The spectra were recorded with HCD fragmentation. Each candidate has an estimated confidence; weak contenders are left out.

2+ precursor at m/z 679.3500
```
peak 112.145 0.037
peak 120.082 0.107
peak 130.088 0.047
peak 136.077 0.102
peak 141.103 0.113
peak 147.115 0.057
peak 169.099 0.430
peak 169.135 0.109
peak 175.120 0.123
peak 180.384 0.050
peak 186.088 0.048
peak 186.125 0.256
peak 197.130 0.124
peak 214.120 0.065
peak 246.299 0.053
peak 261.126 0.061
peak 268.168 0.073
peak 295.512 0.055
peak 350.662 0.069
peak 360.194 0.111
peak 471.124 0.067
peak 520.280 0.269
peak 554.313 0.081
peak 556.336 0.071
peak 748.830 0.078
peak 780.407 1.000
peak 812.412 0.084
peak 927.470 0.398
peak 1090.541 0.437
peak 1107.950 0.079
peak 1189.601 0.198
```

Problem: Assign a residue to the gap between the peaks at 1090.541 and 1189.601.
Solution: Observed difference: 99.060. Matching residue: valine (V). Residue mass: 99.068.

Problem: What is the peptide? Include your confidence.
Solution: APVYFPEELHR
Estimated confidence: 0.90
Not ruled out: -

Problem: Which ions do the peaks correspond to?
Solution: 120.082 = immonium F, 136.077 = immonium Y, 141.103 = a2, 169.099 = b2, 169.135 = int. PV-CO, 175.120 = y1, 197.130 = int. PV, 268.168 = b3, 360.194 = int. PVY, 554.313 = y4, 780.407 = y6, 927.470 = y7, 1090.541 = y8, 1189.601 = y9

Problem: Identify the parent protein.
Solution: Heme oxygenase 1 (HMOX1, P09601), residues 75 to 85.

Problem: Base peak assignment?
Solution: At m/z 780.407: y6, corresponding to the last 6 residues (PEELHR), charge 1+.